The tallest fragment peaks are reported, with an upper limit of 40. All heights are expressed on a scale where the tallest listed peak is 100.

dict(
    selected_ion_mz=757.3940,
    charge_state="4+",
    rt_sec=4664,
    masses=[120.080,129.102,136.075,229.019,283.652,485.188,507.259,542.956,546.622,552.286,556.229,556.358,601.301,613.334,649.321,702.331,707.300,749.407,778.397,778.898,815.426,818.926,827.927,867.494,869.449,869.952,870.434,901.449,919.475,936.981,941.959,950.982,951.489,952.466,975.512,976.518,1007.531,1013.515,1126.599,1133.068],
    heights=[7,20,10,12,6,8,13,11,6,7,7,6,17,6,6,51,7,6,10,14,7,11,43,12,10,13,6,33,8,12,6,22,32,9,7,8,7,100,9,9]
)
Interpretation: KRVATPVDWKDGDSVM[Oxidation]VLPTIPEEEAK - strong, 90%
PTMs: oxidation on M16 | Error: +1.3 ppm | Cleavages seen: 9 of 26 | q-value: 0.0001
Explained peaks: 129.10 y1-H2O | 485.19 internal-PEEE | 507.26 y9^2 | 552.29 b15^3 | 556.23 internal-PEEEA | 556.36 b5 | 601.30 b16^3 | 613.33 y11^2 | 702.33 y6 | 778.40 b14^2 | 778.90 b14^2+i | 815.43 y7 | 818.93 b15-H2O^2 | 827.93 b15^2 | 867.49 b8 | 901.45 b16^2 | 941.96 b17-H2O^2 | 950.98 b17^2 | 951.49 b17^2+i | 1007.53 b18^2 | 1013.52 y9 | 1126.60 y10

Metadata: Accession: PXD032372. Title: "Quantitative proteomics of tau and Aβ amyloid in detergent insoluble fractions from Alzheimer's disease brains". The sample was sourced from Homo sapiens. Sample conditions: material: frontal cortex; clinical group: Alzheimer's disease. Proteolysis was carried out with Lys-N. MS/MS on Orbitrap Eclipse, fragmentation by HCD.